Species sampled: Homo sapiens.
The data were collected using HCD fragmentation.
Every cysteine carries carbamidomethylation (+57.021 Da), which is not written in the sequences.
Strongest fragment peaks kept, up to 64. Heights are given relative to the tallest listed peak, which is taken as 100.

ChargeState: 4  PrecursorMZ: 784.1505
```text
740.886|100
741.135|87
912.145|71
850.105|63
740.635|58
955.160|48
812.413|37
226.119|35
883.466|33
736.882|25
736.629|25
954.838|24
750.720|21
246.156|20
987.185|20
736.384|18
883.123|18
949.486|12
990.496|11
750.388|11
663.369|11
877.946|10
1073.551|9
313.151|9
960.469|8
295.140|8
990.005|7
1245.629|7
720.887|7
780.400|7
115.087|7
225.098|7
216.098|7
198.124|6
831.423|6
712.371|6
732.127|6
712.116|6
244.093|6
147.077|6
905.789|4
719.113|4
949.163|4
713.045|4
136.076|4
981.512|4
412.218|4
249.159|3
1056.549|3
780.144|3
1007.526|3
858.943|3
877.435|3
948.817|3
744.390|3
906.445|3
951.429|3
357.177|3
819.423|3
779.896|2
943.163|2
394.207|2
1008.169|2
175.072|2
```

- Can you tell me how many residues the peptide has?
  The peptide is 28 residues long.

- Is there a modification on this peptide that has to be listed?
  No modification to report.

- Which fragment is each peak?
  740.886 [y26++++ isotope], 741.135 [y26++++ 2nd isotope], 912.145 [y24+++], 850.105 [y22+++], 740.635 [y26++++], 812.413 [y21+++], 883.466 [y23+++ isotope], 954.838 [y25+++], 750.720 [y20+++ isotope], 246.156 [y2], 987.185 [y26+++], 883.123 [y23+++], 750.388 [y20+++], 663.369 [y12++], 313.151 [internal-SPQ], 295.140 [internal-SPQ-H2O], 990.005 [y18++], 720.887 [y13++], 780.400 [parent-NH3++++ 2nd isotope], 712.371 [y19+++], 147.077 [a2], 412.218 [internal-PQSV], 1056.549 [y10], 780.144 [parent-NH3++++ isotope], 877.435 [y16++], 744.390 [y7], 779.896 [parent-NH3++++], 175.072 [b2]

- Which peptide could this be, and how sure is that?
  SSPQSVLWNRPQPSEDRLPSQQGLAEAR (0.99)